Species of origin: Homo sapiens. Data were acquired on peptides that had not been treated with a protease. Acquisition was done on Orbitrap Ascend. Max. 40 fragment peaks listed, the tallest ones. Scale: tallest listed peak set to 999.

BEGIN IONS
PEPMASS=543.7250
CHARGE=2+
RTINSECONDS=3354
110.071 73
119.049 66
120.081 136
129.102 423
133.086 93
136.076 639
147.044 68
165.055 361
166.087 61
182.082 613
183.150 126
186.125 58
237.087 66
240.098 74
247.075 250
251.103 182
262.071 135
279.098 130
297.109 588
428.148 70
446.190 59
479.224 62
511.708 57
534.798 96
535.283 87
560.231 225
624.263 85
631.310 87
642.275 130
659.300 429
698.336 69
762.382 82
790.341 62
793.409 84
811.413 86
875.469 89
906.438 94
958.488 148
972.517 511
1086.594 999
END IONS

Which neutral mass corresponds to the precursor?
Using (m/z − 1.00728) × 2, the mass is 1085.435 Da.

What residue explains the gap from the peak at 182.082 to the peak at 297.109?
The step is 115.027; aspartate (D) has residue mass 115.027 and matches it.

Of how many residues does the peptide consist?
Its length is 9 residues.

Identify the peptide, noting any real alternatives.
TSEQNVMDY
Est. probability: 99%

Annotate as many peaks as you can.
182.082,y1
297.109,y2
428.148,y3
446.190,b4
560.231,b5
659.300,b6
790.341,b7
279.098,y2-H2O
642.275,b6-NH3
631.310,a6
136.076,Imm-Y